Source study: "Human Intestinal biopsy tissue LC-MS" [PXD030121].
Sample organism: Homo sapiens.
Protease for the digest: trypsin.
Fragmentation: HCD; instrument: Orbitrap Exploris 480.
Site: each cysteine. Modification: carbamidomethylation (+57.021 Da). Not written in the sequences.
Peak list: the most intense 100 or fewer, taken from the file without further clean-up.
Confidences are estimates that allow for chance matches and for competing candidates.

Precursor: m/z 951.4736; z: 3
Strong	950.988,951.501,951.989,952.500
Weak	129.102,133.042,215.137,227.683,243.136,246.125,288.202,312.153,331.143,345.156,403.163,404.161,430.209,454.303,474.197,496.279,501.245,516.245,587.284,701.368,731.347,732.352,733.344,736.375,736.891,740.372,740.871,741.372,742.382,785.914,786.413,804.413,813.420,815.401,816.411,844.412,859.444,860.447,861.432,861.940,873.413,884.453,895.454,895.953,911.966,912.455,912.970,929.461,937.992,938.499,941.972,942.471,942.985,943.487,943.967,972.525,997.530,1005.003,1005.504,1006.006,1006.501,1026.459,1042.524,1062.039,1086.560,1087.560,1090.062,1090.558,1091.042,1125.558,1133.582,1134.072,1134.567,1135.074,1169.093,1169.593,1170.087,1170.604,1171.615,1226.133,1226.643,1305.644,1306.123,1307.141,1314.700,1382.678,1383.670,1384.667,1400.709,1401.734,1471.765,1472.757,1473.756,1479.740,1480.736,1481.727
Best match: LECLASGIWTNKPPQCLAAQCPPLK (prob. 99%)
Theoretical neutral mass: 2851.4183 Da
Matched intensity: 30%
Bond coverage: 16 of 24
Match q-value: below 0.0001
Protein: P-selectin (SELP, P16109)
Organism: Homo sapiens
Measured neutral mass: 2851.399 Da
Peaks accounted for: y1-H2O = 129.102, imm(C(cam)) = 133.042, a2 = 215.137, b2 = 243.136, internal-CLA = 345.156, b3 = 403.163, y4 = 454.303, internal-ECLA = 474.197, b4 = 516.245, b5 = 587.284, b7 = 731.347, b7 M+1 = 732.352, y13 2+ = 740.372, y13 2+ M+1 = 740.871, y13 2+ M+2 = 741.372, y14 2+ = 804.413, y7 = 813.420, b8 = 844.412, y15 2+ = 861.432, y15 2+ M+1 = 861.940, y8 = 884.453, y16 2+ = 911.966, y9 = 997.530, y17 2+ = 1005.003, y17 2+ M+1 = 1005.504, y17 2+ M+2 = 1006.006, y17 2+ M+3 = 1006.501, y19 2+ = 1090.062, y19 2+ M+1 = 1090.558, y20 2+ = 1133.582, y21 2+ = 1169.093, y21 2+ M+1 = 1169.593, y21 2+ M+2 = 1170.087, y23 2+ = 1305.644, y12 = 1382.678, y12 M+1 = 1383.670, y12 M+2 = 1384.667, y13 = 1479.740, y13 M+1 = 1480.736, y13 M+2 = 1481.727